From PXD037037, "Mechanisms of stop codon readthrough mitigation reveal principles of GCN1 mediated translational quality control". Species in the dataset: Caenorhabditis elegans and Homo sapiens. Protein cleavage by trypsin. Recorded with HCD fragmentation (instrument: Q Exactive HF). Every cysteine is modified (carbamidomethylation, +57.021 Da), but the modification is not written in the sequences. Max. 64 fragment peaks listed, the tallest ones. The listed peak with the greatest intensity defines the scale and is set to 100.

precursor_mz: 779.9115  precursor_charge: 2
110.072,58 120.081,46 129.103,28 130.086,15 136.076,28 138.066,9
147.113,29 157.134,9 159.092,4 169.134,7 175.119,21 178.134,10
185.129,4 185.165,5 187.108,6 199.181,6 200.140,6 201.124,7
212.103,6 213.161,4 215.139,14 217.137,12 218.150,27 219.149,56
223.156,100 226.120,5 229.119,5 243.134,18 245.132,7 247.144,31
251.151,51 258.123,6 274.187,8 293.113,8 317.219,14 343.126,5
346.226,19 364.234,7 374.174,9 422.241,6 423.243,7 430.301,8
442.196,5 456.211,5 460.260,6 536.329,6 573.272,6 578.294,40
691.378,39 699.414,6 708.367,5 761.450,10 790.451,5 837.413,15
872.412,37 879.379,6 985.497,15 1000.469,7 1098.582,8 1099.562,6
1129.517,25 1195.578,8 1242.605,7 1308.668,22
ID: HILSEQEYEIVAK
Estimated confidence: very high
Elemental formula: C70H111N17O23; Calculated mass: 1557.8039 Da; Bonds covered: 9 of 12; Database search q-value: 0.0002; Protein: Choline/carnitine acyltransferase domain-containing protein (cpt-6, Q23066); Neutral mass: 1557.808 Da
Fragment ions:
* 147.113 = y1+
* 218.150 = y2+
* 317.219 = y3+
* 430.301 = y4+
* 1195.578 = y10+
* 1308.668 = y11+
* 251.151 = b2+
* 364.234 = b3+
* 708.367 = b6+
* 837.413 = b7+
* 1000.469 = b8+
* 1129.517 = b9+
* 1242.605 = b10+
* 129.103 = y1-H2O+
* 130.086 = y1-NH3+
* 200.140 = y2-H2O+
* 201.124 = y2-NH3+
* 346.226 = b3-H2O+
* 223.156 = a2+
* 185.165 = internal IV-CO
* 213.161 = internal IV
* 215.139 = internal EI-CO
* 243.134 = internal EI
* 293.113 = internal EY
* 110.072 = immonium H
* 136.076 = immonium Y